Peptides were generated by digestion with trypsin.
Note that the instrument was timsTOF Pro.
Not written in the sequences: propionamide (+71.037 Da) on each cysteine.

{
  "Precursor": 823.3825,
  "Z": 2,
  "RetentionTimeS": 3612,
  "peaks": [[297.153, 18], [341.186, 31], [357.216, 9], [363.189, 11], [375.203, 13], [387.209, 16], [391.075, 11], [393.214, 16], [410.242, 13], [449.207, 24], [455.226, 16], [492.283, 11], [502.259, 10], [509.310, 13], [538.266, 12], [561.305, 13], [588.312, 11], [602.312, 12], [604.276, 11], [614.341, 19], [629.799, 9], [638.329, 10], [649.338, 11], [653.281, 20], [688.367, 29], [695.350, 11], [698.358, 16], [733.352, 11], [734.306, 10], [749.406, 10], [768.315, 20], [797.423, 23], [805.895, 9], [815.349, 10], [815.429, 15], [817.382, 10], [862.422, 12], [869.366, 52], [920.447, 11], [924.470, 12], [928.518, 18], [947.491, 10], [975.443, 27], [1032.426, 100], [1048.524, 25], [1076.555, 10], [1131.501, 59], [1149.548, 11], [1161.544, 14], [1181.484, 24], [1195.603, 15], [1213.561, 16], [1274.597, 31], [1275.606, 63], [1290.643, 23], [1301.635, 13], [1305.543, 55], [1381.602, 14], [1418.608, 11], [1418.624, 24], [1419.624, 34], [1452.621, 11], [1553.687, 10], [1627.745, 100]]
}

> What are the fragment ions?
538.266 y4, 653.281 y5, 768.315 y6, 869.366 y7, 1032.426 y8, 1131.501 y9, 1305.543 y10, 1418.624 y11, 614.341 b5, 387.209 int(VIC), 1419.624 y11 13C

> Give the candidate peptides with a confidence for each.
QVICVYTDDFTDR (99%)

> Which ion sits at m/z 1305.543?
For m/z 1305.543, the assignment is y10: the last 10 residues (CVYTDDFTDR), charge 1+.

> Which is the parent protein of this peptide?
UPF0696 protein C11orf68 (C11orf68, Q9H3H3), residues 211 to 223.